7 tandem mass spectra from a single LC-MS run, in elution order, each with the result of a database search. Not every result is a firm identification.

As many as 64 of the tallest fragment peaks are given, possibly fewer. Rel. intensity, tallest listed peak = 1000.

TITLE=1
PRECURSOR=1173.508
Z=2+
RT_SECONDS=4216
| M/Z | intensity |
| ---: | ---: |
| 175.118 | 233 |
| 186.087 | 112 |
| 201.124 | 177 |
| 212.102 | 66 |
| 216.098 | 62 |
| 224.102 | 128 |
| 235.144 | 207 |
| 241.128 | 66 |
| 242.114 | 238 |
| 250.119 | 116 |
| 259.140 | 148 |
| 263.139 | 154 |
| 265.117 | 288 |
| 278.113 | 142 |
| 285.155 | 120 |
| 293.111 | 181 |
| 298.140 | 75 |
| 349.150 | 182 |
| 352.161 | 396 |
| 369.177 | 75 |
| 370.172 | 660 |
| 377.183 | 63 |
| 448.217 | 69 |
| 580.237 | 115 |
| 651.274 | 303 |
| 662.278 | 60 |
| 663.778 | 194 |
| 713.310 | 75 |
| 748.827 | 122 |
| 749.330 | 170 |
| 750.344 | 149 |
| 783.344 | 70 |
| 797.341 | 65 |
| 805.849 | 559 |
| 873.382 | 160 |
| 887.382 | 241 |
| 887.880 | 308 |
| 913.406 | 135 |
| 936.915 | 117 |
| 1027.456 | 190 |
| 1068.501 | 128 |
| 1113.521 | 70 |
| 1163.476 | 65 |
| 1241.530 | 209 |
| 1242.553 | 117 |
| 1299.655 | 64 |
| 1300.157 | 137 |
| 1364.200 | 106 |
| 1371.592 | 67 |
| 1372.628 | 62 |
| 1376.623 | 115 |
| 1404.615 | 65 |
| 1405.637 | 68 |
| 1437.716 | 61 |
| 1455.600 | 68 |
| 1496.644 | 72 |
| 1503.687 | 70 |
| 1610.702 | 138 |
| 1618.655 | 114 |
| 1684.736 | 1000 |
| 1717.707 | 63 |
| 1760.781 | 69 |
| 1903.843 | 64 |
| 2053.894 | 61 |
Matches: no confident match

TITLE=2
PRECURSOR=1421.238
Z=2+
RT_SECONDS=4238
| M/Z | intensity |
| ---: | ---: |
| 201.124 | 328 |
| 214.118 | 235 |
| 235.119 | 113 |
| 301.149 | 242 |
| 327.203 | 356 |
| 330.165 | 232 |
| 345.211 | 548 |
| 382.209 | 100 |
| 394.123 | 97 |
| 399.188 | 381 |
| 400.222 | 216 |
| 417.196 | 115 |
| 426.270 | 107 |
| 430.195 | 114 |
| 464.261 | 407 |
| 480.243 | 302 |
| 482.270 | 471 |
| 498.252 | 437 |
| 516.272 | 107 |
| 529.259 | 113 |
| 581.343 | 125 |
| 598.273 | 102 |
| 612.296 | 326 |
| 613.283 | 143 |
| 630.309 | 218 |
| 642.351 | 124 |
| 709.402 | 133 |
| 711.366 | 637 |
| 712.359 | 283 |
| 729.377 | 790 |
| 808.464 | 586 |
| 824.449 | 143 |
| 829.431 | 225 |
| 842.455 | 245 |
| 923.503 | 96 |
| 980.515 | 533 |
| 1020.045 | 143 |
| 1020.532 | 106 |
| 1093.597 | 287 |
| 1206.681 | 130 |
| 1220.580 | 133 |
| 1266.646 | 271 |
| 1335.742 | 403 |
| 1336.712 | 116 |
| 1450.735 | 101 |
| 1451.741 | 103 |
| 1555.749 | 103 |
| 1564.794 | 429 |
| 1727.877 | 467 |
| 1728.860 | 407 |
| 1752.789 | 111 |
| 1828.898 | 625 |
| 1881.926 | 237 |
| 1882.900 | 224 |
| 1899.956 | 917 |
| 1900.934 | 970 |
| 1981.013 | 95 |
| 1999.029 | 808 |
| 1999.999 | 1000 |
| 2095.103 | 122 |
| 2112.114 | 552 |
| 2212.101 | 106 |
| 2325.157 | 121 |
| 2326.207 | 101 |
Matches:
1. SIESVNVIVATYNDELLGDVQVHPTK as its M+1 isotope | almost certain, 99%
Modifications: none
Share of listed intensity explained: 80%
Bonds covered: 22 of 25
Explained peaks: 345.211 y3, 482.270 y4, 581.343 y5, 709.402 y6, 808.464 y7, 923.503 y8, 980.515 y9, 1093.597 y10, 1206.681 y11, 1335.742 y12, 1450.735 y13, 1564.794 y14, 1727.877 y15, 1828.898 y16, 1899.956 y17, 1999.029 y18, 2112.114 y19, 201.124 b2, 330.165 b3, 417.196 b4, 516.272 b5, 630.309 b6, 729.377 b7, 842.455 b8, 327.203 y3-H2O, 464.261 y4-H2O, 1881.926 y17-H2O, 1882.900 y17-NH3, 1981.013 y18-H2O, 2095.103 y19-NH3, 399.188 b4-H2O, 498.252 b5-H2O, 612.296 b6-H2O, 613.283 b6-NH3, 711.366 b7-H2O, 712.359 b7-NH3, 824.449 b8-H2O, 1900.934 b18-NH3, 214.118 int(VN), 235.119 int(HP), 301.149 int(SVN), 400.222 int(SVNV), 426.270 int(VNVI), 430.195 int(ESVN), 1451.741 y13 iso1

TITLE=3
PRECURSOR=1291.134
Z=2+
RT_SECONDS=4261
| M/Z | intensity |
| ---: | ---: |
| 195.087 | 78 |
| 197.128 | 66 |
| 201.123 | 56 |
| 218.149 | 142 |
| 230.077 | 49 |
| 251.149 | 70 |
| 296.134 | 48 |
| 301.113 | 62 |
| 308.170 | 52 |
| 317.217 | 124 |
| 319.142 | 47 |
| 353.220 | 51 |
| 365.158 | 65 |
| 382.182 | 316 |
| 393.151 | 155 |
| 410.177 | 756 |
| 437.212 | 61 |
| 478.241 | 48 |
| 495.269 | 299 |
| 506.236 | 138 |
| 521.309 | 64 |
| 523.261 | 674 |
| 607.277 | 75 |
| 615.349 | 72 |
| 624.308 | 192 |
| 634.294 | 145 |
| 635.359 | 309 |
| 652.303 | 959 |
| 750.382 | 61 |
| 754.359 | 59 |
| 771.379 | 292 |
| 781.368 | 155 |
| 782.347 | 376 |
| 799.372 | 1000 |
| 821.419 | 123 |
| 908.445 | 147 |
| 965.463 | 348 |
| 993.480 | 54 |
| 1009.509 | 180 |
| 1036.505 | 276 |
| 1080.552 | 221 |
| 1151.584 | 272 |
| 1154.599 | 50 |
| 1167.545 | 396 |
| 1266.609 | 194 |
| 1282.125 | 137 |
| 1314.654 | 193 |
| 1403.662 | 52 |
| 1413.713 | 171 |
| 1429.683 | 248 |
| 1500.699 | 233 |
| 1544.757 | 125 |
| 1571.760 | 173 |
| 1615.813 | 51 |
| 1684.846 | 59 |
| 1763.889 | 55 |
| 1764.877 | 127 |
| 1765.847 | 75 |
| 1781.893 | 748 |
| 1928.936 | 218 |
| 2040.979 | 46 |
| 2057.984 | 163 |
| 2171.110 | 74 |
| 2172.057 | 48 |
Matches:
1. NTGHLEFPLAAYVMAGSADNGFVAK as its M+1 isotope | almost certain, 99%
Modifications: none
Share of listed intensity explained: 95%
Bonds covered: 19 of 24
Explained peaks: 218.149 y2, 317.217 y3, 521.309 y5, 635.359 y6, 750.382 y7, 821.419 y8, 908.445 y9, 965.463 y10, 1036.505 y11, 1167.545 y12, 1266.609 y13, 1429.683 y14, 1500.699 y15, 1571.760 y16, 1684.846 y17, 1781.893 y18, 1928.936 y19, 2057.984 y20, 2171.110 y21, 410.177 b4, 523.261 b5, 652.303 b6, 799.372 b7, 1009.509 b9, 1080.552 b10, 1151.584 b11, 1314.654 b12, 1413.713 b13, 1544.757 b14, 1615.813 b15, 201.123 y2-NH3, 1763.889 y18-H2O, 1764.877 y18-NH3, 2040.979 y20-NH3, 393.151 b4-NH3, 506.236 b5-NH3, 634.294 b6-H2O, 781.368 b7-H2O, 782.347 b7-NH3, 382.182 a4, 495.269 a5, 624.308 a6, 771.379 a7, 1282.125 prec-NH3 2+, 195.087 int(GH), 230.077 int(DN), 251.149 int(HL), 296.134 int(TGH), 301.113 int(ADN), 308.170 int(GHL), 319.142 int(NGF), 353.220 int(PLAA), 437.212 int(GHLE), 615.349 int(PLAAYV)

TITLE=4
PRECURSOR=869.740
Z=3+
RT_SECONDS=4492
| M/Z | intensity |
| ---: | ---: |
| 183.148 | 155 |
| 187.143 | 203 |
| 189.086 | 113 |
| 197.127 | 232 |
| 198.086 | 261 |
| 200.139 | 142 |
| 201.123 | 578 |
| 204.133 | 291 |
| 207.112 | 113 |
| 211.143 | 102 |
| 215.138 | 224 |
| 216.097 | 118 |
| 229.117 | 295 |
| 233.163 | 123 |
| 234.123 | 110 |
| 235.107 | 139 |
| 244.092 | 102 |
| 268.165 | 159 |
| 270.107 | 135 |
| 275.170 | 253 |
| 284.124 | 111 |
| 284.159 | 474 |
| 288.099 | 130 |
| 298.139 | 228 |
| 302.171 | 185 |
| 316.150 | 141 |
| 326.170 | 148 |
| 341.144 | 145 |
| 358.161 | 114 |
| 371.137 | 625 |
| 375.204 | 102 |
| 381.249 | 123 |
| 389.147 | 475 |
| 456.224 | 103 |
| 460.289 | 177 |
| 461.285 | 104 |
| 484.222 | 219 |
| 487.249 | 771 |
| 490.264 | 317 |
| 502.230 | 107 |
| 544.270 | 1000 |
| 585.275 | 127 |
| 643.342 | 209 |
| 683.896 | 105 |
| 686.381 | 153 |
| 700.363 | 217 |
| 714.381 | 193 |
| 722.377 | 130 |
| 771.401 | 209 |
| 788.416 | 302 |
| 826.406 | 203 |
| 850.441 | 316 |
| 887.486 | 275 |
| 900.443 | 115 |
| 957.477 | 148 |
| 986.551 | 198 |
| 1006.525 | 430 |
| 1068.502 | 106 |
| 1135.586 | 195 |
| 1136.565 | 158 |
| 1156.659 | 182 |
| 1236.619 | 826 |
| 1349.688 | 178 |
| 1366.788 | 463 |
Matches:
1. DISFESLSGM[Oxidation]NPVEQWAGVPD[Carbamidomethyl]AGK | less likely, 35%
2. other | more likely than not, 65%
Explained peaks: 204.133 y2, 275.170 y3, 544.270 y5, 643.342 y6, 700.363 y7, 771.401 y8, 957.477 y9, 229.117 b2, 316.150 b3, 1068.502 y10-NH3, 298.139 b3-H2O, 201.123 a2, 326.170 int(PVE), 341.144 int(PD[Carbamidomethyl]A)

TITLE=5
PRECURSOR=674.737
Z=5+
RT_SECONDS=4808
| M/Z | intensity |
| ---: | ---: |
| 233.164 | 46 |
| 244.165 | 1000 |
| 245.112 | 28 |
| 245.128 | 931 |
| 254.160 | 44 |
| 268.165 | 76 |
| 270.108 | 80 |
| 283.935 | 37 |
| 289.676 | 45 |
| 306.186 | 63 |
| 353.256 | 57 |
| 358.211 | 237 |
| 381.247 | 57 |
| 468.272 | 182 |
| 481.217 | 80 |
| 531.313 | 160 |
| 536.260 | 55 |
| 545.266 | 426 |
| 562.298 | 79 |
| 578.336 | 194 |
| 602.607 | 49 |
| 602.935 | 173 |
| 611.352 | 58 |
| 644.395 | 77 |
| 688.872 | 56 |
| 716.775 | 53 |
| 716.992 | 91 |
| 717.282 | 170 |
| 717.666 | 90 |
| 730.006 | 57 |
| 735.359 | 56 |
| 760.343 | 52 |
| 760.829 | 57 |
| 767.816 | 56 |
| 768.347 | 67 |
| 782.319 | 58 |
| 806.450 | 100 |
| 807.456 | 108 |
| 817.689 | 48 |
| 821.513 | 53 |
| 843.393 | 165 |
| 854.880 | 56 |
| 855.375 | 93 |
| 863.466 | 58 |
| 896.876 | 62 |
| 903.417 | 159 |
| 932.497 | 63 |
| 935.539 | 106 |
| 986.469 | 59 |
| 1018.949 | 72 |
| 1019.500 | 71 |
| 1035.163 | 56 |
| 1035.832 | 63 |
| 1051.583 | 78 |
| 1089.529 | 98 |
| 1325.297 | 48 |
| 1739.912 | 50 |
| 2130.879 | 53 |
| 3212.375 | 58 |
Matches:
1. AVPFLPRPINLDGSSPGDQGFDPFYLSSIPK and a potassium ion in place of a proton (+37.956 Da), position not fixed by the fragments | about even, 40%
2. other | about even, 60%
Explained peaks: 244.165 y2, 531.313 y5, 644.395 y6, 807.456 y7, 1051.583 y9, 854.880 y15 2+, 903.417 y16 2+, 1018.949 y19 2+, 268.165 b3, 358.211 int(PFL), 578.336 int(PRPIN), 855.375 y15 2+ iso1

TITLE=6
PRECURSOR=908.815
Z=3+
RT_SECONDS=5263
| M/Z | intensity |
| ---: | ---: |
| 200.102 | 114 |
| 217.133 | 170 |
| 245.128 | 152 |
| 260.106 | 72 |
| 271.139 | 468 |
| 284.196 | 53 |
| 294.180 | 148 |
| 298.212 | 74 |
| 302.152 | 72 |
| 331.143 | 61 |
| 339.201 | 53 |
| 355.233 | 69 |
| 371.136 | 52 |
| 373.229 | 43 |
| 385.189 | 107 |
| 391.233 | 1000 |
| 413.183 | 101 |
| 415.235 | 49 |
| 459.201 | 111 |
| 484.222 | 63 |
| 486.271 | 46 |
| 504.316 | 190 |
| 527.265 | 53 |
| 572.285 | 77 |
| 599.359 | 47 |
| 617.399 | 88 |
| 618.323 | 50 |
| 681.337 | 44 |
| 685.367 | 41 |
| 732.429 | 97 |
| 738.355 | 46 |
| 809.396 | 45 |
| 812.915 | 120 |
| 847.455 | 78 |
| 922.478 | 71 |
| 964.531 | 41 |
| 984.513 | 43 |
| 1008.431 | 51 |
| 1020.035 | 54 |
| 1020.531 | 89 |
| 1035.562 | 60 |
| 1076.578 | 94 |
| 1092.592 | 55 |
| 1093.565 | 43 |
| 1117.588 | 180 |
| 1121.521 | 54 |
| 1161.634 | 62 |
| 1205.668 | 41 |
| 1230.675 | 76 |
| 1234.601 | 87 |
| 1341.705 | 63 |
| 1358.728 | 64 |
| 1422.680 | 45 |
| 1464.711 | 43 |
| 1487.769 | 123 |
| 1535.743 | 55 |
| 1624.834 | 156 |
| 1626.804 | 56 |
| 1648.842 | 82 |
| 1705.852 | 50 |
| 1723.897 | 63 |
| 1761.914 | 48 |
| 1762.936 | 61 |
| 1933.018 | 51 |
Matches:
1. AAQMGILALMVHEQLGNVDDILPFK as its M+1 isotope | almost certain, 99%
Modifications: none
Share of listed intensity explained: 71%
Bonds covered: 18 of 24
Explained peaks: 294.180 y2, 391.233 y3, 504.316 y4, 617.399 y5, 732.429 y6, 847.455 y7, 1117.588 y10, 1230.675 y11, 1358.728 y12, 1487.769 y13, 1624.834 y14, 812.915 y14 2+, 1723.897 y15, 984.513 y17 2+, 1020.035 y18 2+, 1076.578 y19 2+, 1161.634 y21 2+, 271.139 b3, 459.201 b5, 572.285 b6, 685.367 b7, 1341.705 y12-NH3, 200.102 int(AQ), 217.133 int(PF-CO), 245.128 int(PF), 260.106 int(QM), 284.196 int(GIL), 298.212 int(ILA), 302.152 int(MGI), 331.143 int(AQM), 355.233 int(GILA), 415.235 int(MGIL), 1020.531 y18 2+ iso1

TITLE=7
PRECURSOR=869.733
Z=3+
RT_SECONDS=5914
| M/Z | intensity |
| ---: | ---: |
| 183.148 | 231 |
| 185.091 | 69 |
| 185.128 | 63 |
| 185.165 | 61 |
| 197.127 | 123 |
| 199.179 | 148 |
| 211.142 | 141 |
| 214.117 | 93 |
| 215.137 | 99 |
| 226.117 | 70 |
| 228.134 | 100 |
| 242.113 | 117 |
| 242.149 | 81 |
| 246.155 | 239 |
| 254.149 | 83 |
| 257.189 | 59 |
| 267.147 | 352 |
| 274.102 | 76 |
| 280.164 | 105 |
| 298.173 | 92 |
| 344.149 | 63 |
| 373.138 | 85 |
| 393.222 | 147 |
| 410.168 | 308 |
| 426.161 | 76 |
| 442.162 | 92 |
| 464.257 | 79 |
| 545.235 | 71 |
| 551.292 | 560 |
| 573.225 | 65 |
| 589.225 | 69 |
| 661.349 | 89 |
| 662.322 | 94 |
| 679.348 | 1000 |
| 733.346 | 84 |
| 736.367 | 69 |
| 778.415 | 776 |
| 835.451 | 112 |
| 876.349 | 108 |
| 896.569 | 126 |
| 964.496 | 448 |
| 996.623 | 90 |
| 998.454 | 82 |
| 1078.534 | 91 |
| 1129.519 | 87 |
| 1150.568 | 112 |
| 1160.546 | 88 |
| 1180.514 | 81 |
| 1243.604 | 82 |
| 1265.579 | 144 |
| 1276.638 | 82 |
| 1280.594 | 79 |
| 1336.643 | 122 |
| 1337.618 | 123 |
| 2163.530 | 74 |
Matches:
1. FFDYYGTLTYADE[Carbamidomethyl]WVQSAFAR | more likely than not, 65%
2. FFDYYGTLTYAD[Carbamidomethyl]EWVQSAFAR | less likely, 10%
3. other | less likely, 25%
Explained peaks (best match): 246.155 y2, 393.222 y3, 464.257 y4, 551.292 y5, 679.348 y6, 778.415 y7, 964.496 y8, 1150.568 y9, 1265.579 y10, 410.168 b3, 573.225 b4, 662.322 y6-NH3, 876.349 b7-H2O, 267.147 a2, 545.235 a4, 197.127 int(TL-H2O), 215.137 int(TL), 228.134 int(VQ), 426.161 int(FDY), 589.225 int(FDYY)

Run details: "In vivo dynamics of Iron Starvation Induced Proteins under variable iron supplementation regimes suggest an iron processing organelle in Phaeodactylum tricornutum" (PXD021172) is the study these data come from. Species of origin: Phaeodactylum tricornutum. Sample conditions: material: cells. enzyme=trypsin. Data acquired on Q Exactive Plus.